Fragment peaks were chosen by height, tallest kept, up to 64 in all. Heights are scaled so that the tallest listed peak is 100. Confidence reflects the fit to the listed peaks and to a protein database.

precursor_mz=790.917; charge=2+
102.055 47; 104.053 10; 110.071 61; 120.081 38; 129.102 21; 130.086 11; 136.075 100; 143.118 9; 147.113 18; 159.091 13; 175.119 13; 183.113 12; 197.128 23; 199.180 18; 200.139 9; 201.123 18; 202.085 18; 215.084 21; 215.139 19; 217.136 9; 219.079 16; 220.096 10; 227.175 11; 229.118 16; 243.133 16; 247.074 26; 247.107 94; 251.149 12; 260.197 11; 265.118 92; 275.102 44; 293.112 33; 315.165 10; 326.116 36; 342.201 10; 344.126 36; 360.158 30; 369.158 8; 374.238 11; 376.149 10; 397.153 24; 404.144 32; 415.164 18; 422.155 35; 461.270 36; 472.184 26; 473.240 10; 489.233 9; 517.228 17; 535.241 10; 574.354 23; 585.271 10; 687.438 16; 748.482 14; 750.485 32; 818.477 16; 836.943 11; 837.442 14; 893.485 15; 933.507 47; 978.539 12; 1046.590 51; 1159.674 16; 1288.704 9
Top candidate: EYEIIDMLLSNLK, very high, 99%
PTMs: none
Monoisotopic mass: 1579.8167 Da
Share of listed intensity explained: 60%
Backbone bonds with an ion: 11 of 12
Precursor neutral mass: 1579.819 Da
Order not shown by the fragments: E1-Y2
Identified fragments:
102.055,a1
104.053,immonium M
129.102,y1-H2O
130.086,y1-NH3
136.075,immonium Y
147.113,y1
183.113,internal LS-H2O
199.180,internal II-CO
201.123,internal LS
215.139,internal EI-CO
219.079,internal DM-CO
227.175,internal II
229.118,internal ID
243.133,internal EI
247.074,internal DM
260.197,y2
265.118,a2
275.102,b2-H2O
293.112,b2
315.165,internal LSN
342.201,internal IID
360.158,internal IDM
374.238,y3
404.144,b3-H2O
422.155,b3
461.270,y4
473.240,internal IIDM
517.228,b4-H2O
535.241,b4
574.354,y5
687.438,y6
818.477,y7
933.507,y8
1046.590,y9
1159.674,y10
1288.704,y11

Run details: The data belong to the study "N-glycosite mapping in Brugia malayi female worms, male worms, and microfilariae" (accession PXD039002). Biological source: Brugia malayi. The sample: material: microfilariae; time: microfilariae; treatment: PNGase F deglycosylation in 18O water; extract: total tryptic peptides (no enrichment). Cleaved with trypsin. Acquired on Q Exactive with HCD.